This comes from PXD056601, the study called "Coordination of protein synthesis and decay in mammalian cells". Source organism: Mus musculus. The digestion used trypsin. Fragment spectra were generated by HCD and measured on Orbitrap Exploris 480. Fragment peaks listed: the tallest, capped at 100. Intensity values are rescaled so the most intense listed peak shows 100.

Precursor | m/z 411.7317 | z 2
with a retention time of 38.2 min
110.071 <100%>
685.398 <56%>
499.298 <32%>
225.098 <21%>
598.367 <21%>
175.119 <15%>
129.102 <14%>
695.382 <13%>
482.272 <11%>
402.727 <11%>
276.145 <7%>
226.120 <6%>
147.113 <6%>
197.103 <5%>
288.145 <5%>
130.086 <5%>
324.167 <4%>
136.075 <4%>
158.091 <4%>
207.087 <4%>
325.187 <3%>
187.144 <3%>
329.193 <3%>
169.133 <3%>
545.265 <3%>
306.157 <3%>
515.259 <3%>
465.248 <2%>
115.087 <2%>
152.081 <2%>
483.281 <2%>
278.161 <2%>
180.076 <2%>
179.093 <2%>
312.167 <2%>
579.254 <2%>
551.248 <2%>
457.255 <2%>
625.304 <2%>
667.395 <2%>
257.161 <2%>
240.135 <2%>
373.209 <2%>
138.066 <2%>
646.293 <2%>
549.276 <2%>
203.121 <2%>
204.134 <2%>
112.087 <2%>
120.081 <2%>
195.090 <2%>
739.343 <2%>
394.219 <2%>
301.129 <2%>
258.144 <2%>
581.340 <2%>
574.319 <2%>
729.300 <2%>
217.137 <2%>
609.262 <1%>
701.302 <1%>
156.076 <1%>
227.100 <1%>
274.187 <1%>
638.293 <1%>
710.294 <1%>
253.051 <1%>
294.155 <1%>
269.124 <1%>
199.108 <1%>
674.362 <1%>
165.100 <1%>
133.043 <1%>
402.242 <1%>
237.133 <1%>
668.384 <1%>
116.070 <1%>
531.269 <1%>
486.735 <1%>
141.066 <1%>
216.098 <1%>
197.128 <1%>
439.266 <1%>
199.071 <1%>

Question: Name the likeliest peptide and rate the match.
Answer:
* HSVPQVR	0.99

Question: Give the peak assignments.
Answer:
- 175.119: y1
- 274.187: y2
- 402.242: y3
- 499.298: y4
- 598.367: y5
- 685.398: y6
- 225.098: b2
- 324.167: b3
- 549.276: b5
- 158.091: y1-17
- 257.161: y2-17
- 482.272: y4-17
- 581.340: y5-17
- 667.395: y6-18
- 207.087: b2-18
- 306.157: b3-18
- 531.269: b5-18
- 197.103: a2
- 402.727: precursor-18^2
- 169.133: VP-28 internal
- 197.128: VP internal
- 226.120: PQ internal
- 325.187: VPQ internal
- 110.071: imm H
- 112.087: imm R-17

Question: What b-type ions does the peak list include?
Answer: b2, b3 and b5.

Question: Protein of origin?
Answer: E3 ubiquitin-protein ligase listerin (Ltn1, Q6A009), residues 266 to 272.

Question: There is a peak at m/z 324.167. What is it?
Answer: m/z 324.167 = b3; the first 3 residues (HSV), charge 1+.